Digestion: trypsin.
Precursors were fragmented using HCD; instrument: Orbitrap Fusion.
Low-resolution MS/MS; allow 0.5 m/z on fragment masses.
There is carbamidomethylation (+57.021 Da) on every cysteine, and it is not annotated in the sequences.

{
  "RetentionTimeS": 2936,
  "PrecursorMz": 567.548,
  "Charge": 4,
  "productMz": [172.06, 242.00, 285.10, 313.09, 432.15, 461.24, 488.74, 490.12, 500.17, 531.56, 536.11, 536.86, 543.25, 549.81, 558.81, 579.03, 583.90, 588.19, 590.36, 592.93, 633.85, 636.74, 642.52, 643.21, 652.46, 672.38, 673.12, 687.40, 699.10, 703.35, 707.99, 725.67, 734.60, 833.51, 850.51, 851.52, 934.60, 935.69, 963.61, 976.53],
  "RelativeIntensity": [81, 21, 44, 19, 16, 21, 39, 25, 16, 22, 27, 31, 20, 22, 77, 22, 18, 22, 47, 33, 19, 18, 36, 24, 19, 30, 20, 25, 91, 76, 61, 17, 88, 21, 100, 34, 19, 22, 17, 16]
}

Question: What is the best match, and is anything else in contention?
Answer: SGPAGSDDIALVLHTSGTTSRPK [confident, 99%]

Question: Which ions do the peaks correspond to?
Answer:
  242.00 b_3
  313.09 b_4
  490.12 y_14^3
  583.90 y_11-H2O^2
  588.19 y_5
  592.93 y_11^2
  642.52 y_12^2
  652.46 y_19^3
  672.38 y_6-NH3
  687.40 b_8
  699.10 y_13^2
  707.99 b_22^3
  725.67 y_14-H2O^2
  734.60 y_14^2
  833.51 y_8
  934.60 y_9 or b_20^2

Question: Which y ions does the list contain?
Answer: y5, y8, y11, y12, y13, y14 and y19.